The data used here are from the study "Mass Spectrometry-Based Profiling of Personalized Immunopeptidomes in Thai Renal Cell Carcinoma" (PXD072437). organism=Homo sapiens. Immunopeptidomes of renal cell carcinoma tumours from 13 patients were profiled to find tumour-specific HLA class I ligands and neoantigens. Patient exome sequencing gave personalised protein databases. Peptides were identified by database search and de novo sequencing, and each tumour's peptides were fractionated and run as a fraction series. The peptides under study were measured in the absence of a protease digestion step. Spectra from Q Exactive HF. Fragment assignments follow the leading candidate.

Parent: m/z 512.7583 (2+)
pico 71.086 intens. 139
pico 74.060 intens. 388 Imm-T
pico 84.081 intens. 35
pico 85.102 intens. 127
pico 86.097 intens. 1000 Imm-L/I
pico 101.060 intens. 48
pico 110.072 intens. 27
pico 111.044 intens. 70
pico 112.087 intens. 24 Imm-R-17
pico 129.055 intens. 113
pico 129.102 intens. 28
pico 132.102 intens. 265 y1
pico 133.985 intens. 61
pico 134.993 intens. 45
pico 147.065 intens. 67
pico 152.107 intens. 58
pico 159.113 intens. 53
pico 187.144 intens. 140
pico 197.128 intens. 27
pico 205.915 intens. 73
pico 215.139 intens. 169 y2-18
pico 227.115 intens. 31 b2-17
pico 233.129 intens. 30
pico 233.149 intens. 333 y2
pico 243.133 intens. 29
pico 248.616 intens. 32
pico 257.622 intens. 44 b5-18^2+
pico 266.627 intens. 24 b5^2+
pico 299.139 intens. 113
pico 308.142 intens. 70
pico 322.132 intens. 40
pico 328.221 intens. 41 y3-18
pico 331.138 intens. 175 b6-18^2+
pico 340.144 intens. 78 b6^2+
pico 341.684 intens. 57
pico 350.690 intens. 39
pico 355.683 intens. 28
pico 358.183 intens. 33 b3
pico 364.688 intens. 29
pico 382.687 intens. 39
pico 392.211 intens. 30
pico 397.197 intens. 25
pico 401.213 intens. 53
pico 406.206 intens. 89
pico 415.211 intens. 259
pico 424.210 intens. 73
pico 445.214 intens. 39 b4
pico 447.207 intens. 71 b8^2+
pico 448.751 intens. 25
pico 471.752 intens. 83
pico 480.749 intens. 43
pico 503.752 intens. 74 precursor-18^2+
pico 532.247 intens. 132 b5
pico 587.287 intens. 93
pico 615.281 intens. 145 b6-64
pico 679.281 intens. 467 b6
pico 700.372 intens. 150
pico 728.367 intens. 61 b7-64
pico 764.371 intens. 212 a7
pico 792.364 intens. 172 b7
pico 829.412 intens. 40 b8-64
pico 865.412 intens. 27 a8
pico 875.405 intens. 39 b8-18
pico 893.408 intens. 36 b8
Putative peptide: SRNSSM(ox)LTL [0.99]
Modifications: oxidation on M6 | Theoretical neutral mass: 1023.5019 Da | Share of listed intensity explained: 62% | Bond coverage: 6 of 8 | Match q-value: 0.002 | From protein: Ubl carboxyl-terminal hydrolase 18 (USP18, Q9UMW8) | Measured neutral mass: 1023.502 Da | Stretches of unproven order: S1-N3